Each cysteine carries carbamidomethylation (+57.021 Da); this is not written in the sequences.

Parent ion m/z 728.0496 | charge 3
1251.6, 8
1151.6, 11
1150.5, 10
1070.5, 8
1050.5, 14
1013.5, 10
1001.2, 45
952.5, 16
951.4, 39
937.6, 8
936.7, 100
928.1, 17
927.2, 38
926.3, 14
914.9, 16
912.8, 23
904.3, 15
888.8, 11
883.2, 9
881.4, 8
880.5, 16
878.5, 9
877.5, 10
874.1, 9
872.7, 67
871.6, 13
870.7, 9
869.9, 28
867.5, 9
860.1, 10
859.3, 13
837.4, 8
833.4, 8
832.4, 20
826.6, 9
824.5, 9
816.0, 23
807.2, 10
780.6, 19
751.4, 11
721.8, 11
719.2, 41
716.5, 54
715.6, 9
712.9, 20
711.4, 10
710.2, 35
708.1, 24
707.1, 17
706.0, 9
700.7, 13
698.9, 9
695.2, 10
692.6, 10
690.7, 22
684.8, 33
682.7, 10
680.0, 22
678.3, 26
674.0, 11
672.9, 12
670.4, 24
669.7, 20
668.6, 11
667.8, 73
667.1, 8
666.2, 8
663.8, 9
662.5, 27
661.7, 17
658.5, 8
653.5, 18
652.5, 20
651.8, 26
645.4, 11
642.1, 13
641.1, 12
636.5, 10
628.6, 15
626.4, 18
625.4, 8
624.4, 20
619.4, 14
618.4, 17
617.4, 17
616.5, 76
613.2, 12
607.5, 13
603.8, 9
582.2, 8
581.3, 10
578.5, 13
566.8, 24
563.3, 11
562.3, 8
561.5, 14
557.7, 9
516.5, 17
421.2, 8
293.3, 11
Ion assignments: 751.4 y6, 880.5 y7 +E, 951.4 y8 +A, 1050.5 y9 +V, 1151.6 y10 +T, 641.1 y11(2+) +E, 624.4 b5, 516.5 b8(2+) +FME, 566.8 b9(2+) +T, 616.5 b10(2+) +V, 651.8 b11(2+) +A, 716.5 b12(2+) +E, 780.6 b13(2+) +K, 816.0 b14(2+) +A, 872.7 b15(2+) +L, 936.7 b16(2+) +Q, 1001.2 b17(2+) +E, 667.8 b17(3+), 421.2 y3-H2O, 1013.5 y17(2+) or b8-H2O, 625.4 b5 13C, 881.4 y7 13C, 952.5 y8 13C
Sequence: RKNPKFMETVAEKALQEY (prob. 0.99)
Formula: C97H156N26O29S; Precursor error: +0.8 ppm; Cleavages seen: 12 of 17; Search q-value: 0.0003; From protein: Clusterin (CLU, P10909); Location: 425-442; Taxon: Homo sapiens; Neutral mass: 2181.127 Da; Peptide ends: one end was not made by the enzyme

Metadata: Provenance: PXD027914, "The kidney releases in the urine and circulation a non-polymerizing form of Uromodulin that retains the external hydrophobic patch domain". The sample derives from Homo sapiens. Sample conditions: method: Orbitrap Fusion Lumos, chymotrypsin digest, CID. The digestion used chymotrypsin. Which fragmentation method? CID. Low-resolution MS/MS; allow 0.5 m/z on fragment masses.